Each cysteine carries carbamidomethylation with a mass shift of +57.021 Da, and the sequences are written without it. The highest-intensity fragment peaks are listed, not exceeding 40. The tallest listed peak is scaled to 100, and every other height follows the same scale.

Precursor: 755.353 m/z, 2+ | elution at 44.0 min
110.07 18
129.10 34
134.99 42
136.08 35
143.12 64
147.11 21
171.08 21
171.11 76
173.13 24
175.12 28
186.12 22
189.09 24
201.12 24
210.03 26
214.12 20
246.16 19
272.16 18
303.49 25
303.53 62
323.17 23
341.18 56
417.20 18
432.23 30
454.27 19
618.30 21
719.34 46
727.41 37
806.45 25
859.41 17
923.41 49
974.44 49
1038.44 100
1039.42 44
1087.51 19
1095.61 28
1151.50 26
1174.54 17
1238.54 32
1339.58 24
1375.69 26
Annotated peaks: [(175.12, "y1"), (246.16, "y2"), (432.23, "y3"), (618.30, "y5"), (719.34, "y6"), (923.41, "y8"), (1038.44, "y9"), (1151.50, "y10"), (1238.54, "y11"), (1339.58, "y12"), (171.11, "b2"), (272.16, "b3"), (1087.51, "y10-CH4SO"), (341.18, "b4-H2O"), (454.27, "b5-H2O"), (143.12, "a2"), (171.08, "int. TS-H2O"), (173.13, "int. VT-CO"), (189.09, "int. TS"), (201.12, "int. VT"), (417.20, "int. TSID")]
Plausible peptides:
1. AVTSIDGM[Oxidation]TADWAR [99%]
Mods: oxidation on M8 | Chemical formula: C63H100N18O23S | Calculated mass: 1508.6929 Da | Cleavages seen: 10 of 13 | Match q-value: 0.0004

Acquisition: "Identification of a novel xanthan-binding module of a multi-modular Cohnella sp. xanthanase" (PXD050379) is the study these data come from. Taxonomy: Cohnella sp. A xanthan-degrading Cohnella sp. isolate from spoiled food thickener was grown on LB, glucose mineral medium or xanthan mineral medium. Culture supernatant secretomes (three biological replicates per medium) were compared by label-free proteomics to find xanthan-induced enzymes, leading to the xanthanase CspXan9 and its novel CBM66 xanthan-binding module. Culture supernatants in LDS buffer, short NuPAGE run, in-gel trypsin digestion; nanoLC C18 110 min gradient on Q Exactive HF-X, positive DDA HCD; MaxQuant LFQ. Recorded for this sample: strain: 56 VKM B-36720; genome: JAZDQE000000000; material: culture supernatant (secretome); extract: in-gel tryptic digest. Peptides were generated by digestion with trypsin. Method used for fragmentation: HCD.